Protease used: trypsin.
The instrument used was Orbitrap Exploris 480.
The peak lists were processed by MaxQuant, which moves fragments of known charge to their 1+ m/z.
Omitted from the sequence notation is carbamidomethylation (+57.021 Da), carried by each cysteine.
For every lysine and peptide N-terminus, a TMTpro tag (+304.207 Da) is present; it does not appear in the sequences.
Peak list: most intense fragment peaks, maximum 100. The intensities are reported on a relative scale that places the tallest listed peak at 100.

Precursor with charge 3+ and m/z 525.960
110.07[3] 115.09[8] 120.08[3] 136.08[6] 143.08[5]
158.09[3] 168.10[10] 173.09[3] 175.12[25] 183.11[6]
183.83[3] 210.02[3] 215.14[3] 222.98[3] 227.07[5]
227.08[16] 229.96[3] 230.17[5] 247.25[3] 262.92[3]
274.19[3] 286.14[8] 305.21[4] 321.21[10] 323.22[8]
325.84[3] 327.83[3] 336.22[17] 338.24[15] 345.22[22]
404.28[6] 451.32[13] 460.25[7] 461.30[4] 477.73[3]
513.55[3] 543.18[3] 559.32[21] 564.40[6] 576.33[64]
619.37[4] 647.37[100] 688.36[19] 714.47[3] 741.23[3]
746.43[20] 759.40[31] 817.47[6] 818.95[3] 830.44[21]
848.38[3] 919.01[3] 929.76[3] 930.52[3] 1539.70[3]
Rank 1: VGDAVAAEVDAVR 0.99
Modifications: only the fixed ones; Elemental formula: C61[13C]7H115N17[15N]2O23; Share of listed intensity explained: 67%; Bond coverage: 12 of 12; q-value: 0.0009; Residues the ladder does not order: none
Marked peaks: b(4) 647.37 | b(3) 576.33 | y(7) 759.40 | y(1) 175.12 | y(3) 345.22 | y(5) 559.32 | y(8) 830.44 | b(5) 746.43 | y(6) 688.36 | int AA-CO 115.09 | int DAV 286.14 | y(4) 460.25 | b(1) 404.28 | b(6) 817.47 | int AA 143.08 | a(4) 619.37 | b(2) 461.30 | intact tag 305.21 | y(2) 274.19 | y(1)-NH3 158.09